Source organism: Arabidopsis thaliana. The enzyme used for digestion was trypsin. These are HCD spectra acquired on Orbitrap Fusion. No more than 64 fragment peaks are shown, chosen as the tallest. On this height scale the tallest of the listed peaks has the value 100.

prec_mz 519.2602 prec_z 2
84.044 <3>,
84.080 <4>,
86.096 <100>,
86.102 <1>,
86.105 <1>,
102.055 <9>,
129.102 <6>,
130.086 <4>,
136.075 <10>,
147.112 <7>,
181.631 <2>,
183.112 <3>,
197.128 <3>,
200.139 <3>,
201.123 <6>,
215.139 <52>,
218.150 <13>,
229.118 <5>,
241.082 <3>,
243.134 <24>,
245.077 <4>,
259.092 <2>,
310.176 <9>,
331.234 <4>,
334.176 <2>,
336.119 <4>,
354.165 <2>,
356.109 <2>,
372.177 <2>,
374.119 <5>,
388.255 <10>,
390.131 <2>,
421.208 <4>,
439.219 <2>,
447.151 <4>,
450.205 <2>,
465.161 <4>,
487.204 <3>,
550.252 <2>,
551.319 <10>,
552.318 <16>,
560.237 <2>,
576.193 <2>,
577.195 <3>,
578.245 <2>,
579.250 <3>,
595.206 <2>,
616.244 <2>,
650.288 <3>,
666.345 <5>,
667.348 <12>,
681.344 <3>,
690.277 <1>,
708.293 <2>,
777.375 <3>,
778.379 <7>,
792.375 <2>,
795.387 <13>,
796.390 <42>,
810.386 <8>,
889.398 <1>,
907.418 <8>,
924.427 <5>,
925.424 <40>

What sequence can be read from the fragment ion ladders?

Precursor m/z = 519.2602, charge = 2+, neutral mass = 1036.506 Da.

In the y series, reading runs from the C-terminus and begins at water plus a proton (19.018):
y1 147.112: +128.094 = K
y2 218.150: +71.038 = A
y3 331.234: +113.084 = L/I
y4 388.255: +57.021 = G
y5 551.319: +163.064 = Y
y6 666.345: +115.026 = D
y7 795.387: +129.042 = E
y8 924.427: +129.040 = E
Remainder from the last y ion to MH+: 113.09 = L/I

The b-ion series, read from the N-terminus, with a start of 1.007 (one proton):
b2 243.134: +242.127 = a gap that fits E + L/I, or K + N (order open)
b3 372.177: +129.043 = E
b4 487.204: +115.027 = D

Answer: the peptide is LEEDYGLAK, with calculated mass 1036.508 Da. Note that the steps do not separate L from I.

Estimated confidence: 0.99
Peak labels: 147.112 = y1; 218.150 = y2; 331.234 = y3; 388.255 = y4; 551.319 = y5; 666.345 = y6; 795.387 = y7; 924.427 = y8; 243.134 = b2; 372.177 = b3; 487.204 = b4; 129.102 = y1-H2O; 130.086 = y1-NH3; 200.139 = y2-H2O; 201.123 = y2-NH3; 777.375 = y7-H2O; 354.165 = b3-H2O; 215.139 = a2; 241.082 = internal EE-H2O; 245.077 = internal ED; 259.092 = internal EE; 334.176 = internal YGL; 336.119 = internal DYG; 356.109 = internal EED-H2O; 374.119 = internal EED; 465.161 = internal EDYG; 84.044 = imm E-H2O; 84.080 = imm K-NH3; 86.096 = imm L/I; 102.055 = imm E; 136.075 = imm Y